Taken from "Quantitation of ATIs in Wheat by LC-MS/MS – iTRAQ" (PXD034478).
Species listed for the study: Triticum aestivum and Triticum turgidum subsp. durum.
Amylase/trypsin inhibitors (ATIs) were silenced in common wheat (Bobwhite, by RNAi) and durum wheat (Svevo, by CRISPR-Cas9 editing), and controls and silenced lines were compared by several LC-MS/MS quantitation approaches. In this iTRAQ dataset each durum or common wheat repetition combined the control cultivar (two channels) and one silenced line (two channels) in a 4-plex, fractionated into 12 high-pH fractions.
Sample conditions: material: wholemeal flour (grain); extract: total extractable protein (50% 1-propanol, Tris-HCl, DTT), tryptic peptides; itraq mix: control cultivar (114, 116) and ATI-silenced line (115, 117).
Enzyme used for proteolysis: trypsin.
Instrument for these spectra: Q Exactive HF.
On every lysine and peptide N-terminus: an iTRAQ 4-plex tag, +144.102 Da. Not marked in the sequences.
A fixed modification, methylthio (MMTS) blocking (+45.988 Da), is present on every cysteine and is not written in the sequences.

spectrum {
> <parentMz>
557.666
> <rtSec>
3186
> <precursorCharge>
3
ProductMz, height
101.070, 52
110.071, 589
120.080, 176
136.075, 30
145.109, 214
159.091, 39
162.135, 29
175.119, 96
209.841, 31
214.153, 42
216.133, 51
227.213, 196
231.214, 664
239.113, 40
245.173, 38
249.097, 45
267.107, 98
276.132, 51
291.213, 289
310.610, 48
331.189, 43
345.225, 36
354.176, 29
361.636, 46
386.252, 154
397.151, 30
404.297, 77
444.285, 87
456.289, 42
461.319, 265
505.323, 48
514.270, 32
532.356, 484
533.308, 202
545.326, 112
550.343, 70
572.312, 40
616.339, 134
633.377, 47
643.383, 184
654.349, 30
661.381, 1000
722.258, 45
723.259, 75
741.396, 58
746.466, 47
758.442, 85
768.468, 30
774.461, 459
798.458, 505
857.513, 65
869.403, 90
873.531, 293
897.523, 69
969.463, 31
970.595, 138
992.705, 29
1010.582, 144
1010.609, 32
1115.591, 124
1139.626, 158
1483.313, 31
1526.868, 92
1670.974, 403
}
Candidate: QLFQLVHEAGLK (prob. 99%)
Modified residues: only the fixed ones
Chemical formula: C72[13C]6H127N19[15N]2O19
Bond coverage: 9 of 11
Measured neutral mass: 1669.976 Da
Residues whose order the peaks leave open: Q1-L2, F3-Q4
Fragment annotation: y1 at 291.213, y2 at 404.297, y3 at 461.319, y4 at 532.356, y6 at 798.458, y7 at 897.523, y8 at 1010.609, b2 at 386.252, b4 at 661.381, b5 at 774.461, b6 at 873.531, b7 at 1010.582, b8 at 1139.626, a1 at 245.173, a3 at 505.323, a5 at 746.466, precursor at 1670.974, int. HE-CO at 239.113, int. HE-H2O at 249.097, int. HE at 267.107, int. FQ at 276.132, Q immonium at 101.070, H immonium at 110.071, F immonium at 120.080, cleaved tag at 145.109